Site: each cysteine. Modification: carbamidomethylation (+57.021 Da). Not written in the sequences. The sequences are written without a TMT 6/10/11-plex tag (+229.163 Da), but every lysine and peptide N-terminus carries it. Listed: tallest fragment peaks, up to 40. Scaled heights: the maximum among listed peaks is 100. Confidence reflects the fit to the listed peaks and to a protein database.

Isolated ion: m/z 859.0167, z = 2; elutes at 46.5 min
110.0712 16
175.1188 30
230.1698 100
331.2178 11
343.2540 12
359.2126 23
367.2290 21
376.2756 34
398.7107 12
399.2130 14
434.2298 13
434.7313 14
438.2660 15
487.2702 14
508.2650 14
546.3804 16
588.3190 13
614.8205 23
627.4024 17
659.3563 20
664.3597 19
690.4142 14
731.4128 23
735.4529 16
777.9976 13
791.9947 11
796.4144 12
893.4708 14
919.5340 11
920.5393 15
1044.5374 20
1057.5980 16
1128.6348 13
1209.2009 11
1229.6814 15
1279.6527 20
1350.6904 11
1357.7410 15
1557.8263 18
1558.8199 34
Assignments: intact tag 230.17, b1 343.25, y1 376.28, y3 546.38, y11-NH3 1357.74
Sequences that fit:
1) IASVQTNEVGLK - low

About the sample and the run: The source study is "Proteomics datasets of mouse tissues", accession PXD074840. Taxonomy: Mus musculus. Sample conditions: strain: C57BL/6N; sex: male and female mixed in TMT set. Proteins were digested with trypsin. Acquisition: HCD on Orbitrap Exploris 240.